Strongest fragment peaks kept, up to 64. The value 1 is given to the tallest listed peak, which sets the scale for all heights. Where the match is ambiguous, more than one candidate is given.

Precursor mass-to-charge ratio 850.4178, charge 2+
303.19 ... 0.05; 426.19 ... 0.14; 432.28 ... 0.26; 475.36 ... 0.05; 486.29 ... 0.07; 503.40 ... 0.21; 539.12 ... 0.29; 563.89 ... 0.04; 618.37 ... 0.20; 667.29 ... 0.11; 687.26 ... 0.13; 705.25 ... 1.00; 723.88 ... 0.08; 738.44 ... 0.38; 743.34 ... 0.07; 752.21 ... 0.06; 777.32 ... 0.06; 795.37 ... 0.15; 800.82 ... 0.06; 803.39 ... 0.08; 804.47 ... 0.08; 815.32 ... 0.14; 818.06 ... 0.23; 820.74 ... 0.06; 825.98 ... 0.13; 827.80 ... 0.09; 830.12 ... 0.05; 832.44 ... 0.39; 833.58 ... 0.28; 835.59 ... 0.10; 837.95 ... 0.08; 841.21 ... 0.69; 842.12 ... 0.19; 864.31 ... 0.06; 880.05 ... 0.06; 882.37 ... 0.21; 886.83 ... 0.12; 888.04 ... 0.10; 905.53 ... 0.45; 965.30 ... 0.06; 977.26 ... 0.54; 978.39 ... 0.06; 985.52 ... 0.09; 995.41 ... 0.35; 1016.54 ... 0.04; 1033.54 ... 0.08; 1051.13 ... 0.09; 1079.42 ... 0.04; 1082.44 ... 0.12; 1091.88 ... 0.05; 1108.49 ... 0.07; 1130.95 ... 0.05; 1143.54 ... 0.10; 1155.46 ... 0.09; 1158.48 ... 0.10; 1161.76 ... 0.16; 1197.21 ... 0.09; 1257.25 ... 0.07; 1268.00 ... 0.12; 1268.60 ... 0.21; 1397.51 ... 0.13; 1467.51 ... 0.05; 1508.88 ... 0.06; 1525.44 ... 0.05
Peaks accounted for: 303.19 -> y2+ +QR, 432.28 -> y3+ +E, 503.40 -> y4+ +A, 618.37 -> y5+ +D, 705.25 -> y6+ +S, 905.53 -> y8+ +SI, 1033.54 -> y9+ +Q, 1161.76 -> y10+ +Q, 738.44 -> y13++ +SNL, 426.19 -> b4+, 539.12 -> b5+ +L, 667.29 -> b6+ +Q, 795.37 -> b7+ +Q, 882.37 -> b8+ +S, 995.41 -> b9+ +I, 1082.44 -> b10+ +S, 1268.60 -> b12+ +DA, 1397.51 -> b13+ +E, 486.29 -> y4-NH3+, 687.26 -> y6-H2O+, 1016.54 -> y9-NH3+, 1143.54 -> y10-H2O+, 777.32 -> b7-H2O+, 864.31 -> b8-H2O+, 841.21 -> prec-H2O++
Peptide candidates:
* [Ammonia-loss]-QISNLQQSISDAEQR (0.99)
Theoretical neutral mass: 1698.8173 Da; Protein match: Keratin, type II cytoskeletal 1 (KRT1, P04264); Species: Homo sapiens; Measured neutral mass: 1698.821 Da

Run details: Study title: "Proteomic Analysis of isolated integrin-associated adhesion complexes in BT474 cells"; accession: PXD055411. The sample under study is from Homo sapiens. Instrument of acquisition: LTQ FT. Fragments were measured at unit resolution, so match them within 0.5 m/z.